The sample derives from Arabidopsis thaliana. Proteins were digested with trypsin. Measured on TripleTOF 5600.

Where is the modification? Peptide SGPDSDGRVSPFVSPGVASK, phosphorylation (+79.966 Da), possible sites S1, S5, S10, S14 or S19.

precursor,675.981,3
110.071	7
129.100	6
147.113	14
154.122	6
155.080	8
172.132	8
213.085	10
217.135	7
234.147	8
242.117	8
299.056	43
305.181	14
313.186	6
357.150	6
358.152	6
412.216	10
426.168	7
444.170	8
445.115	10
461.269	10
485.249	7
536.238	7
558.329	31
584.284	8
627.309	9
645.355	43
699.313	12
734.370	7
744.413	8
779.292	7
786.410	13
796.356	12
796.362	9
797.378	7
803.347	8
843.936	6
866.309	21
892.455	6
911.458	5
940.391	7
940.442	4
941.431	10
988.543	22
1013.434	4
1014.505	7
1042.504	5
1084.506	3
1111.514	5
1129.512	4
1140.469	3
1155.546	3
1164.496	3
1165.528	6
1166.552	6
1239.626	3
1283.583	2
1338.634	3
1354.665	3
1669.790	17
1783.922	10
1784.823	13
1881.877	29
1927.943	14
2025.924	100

When tested against y7 at 645.355, y8 at 744.413 and y10 at 988.543, the placement at S10 holds and the placement at S14 does not. A modification at S10 accounts for b5 at 444.170, y14++ at 734.370 and y11 at 1155.546, whereas one at S5 does not. Localization to S10 is in line with y16 at 1669.790, y17 at 1784.823 and y18 at 1881.877; localization to S1 is not. The site of modification is S10; the peptide is SGPDSDGRVS[+79.9663]PFVSPGVASK.

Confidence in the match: 0.99
Peak labels: y1-H2O = 129.100; y1 = 147.113; internal GP = 155.080; internal PD = 213.085; y2 = 234.147; b3 = 242.117; y3 = 305.181; internal PGVAS = 412.216; b5-H2O = 426.168; b5 = 444.170; y5 = 461.269; y6 = 558.329; y7 = 645.355; y14++ = 734.370; y8 = 744.413; y16-H3PO4++ = 786.410; b16-NH3++ = 803.347; y17-H3PO4++ = 843.936; y18-H3PO4++ = 892.455; y18++ = 941.431; y10 = 988.543; y11 = 1155.546; b13-H3PO4 = 1283.583; y16 = 1669.790; y18-H3PO4 = 1783.922; y17 = 1784.823; y18 = 1881.877; precursor = 2025.924